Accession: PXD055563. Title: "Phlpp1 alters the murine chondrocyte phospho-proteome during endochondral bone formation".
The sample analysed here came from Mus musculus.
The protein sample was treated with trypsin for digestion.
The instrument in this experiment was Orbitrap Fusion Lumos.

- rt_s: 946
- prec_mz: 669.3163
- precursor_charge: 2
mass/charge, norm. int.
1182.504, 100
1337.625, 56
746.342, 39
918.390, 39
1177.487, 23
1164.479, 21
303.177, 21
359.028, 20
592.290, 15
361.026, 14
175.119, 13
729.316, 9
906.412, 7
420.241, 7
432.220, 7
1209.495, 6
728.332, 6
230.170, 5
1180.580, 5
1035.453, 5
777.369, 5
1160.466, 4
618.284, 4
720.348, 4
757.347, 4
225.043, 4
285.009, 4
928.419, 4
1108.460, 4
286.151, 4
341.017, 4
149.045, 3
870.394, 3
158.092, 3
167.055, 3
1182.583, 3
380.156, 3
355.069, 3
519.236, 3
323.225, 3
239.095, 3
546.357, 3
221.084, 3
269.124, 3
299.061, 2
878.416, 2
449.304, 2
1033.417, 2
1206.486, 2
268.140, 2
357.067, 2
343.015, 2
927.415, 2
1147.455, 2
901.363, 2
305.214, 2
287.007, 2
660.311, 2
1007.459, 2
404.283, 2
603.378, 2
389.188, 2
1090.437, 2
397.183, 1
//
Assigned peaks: 158.092 y1-NH3; 175.119 y1; 286.151 y2-NH3; 303.177 y2; 305.214 intact tag; 420.241 b1; 432.220 y3; 592.290 b3; 618.284 y5; 660.311 p-H2O^2; 720.348 b4; 728.332 y6-H2O; 729.316 y6-NH3; 746.342 y6; 777.369 b5; 878.416 a6; 901.363 y8-NH3; 906.412 b6; 918.390 y8; 1007.459 a7; 1035.453 b7; 1337.625 p
Match: [TMTpro]-DGDQGEEQR - confident
Mods: a TMTpro tag on the N-terminus
Calculated mass: 1336.6180 Da
Mass error: +0.1 ppm
Explained intensity: 47%
Backbone bonds with an ion: 7 of 8
Species: Mus musculus
Precursor neutral mass: 1336.618 Da
Stretches of unproven order: G2-D3